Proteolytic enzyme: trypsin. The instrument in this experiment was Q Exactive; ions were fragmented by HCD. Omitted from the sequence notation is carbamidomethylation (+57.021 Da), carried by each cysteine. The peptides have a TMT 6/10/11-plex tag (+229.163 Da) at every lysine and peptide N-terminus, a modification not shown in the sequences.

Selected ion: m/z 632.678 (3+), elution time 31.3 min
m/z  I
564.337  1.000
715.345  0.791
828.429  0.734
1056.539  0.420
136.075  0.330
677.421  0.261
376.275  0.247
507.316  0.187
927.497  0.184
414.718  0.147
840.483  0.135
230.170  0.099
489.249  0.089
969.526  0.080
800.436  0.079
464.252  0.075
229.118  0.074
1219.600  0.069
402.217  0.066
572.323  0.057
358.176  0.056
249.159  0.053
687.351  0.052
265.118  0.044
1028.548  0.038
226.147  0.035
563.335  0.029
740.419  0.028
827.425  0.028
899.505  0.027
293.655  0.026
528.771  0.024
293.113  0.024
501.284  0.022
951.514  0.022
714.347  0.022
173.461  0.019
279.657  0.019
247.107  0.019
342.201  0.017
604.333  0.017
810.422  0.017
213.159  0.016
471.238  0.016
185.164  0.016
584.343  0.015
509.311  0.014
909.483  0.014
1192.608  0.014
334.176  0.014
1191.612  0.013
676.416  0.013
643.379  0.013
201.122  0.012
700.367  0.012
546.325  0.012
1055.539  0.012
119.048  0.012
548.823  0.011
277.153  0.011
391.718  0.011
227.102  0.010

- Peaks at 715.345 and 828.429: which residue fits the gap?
  Between the peaks lies a gap of 113.084, matching leucine or isoleucine (L/I), for which the residue mass is 113.084.

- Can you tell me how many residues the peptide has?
  13 residues.

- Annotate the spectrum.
  564.337 -> y3; 715.345 -> b5; 828.429 -> b6; 1056.539 -> b8; 136.075 -> imm(Y); 677.421 -> y4; 376.275 -> y1; 507.316 -> y2; 927.497 -> b7; 840.483 -> y5; 230.170 -> whole tag; 489.249 -> b3; 969.526 -> y6; 800.436 -> a6; 229.118 -> internal VE; 1219.600 -> b9; 402.217 -> b2; 249.159 -> internal YI-CO; 687.351 -> a5; 265.118 -> internal EY-CO; 1028.548 -> a8; 899.505 -> a7; 293.113 -> internal EY; 951.514 -> y6-H2O; 342.201 -> internal ELV; 810.422 -> b6-H2O; 213.159 -> internal LV; 471.238 -> b3-H2O; 185.164 -> internal LV-CO; 909.483 -> b7-H2O; 1192.608 -> a9 iso1; 334.176 -> internal YIG; 1191.612 -> a9; 201.122 -> internal VE-CO; 546.325 -> y3-H2O; 277.153 -> internal YI; 227.102 -> internal PE

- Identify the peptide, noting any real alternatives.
  GDSPELVEYIGMK (secure)

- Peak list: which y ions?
  y1, y2, y3, y4, y5 and y6.

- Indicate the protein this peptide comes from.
  NAD(P)-binding Rossmann-fold superfamily protein (At4g18810, F4JRN8), residues 225 to 237; it is shared, with other genes numbering 2.

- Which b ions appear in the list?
  b2, b3, b5, b6, b7, b8 and b9.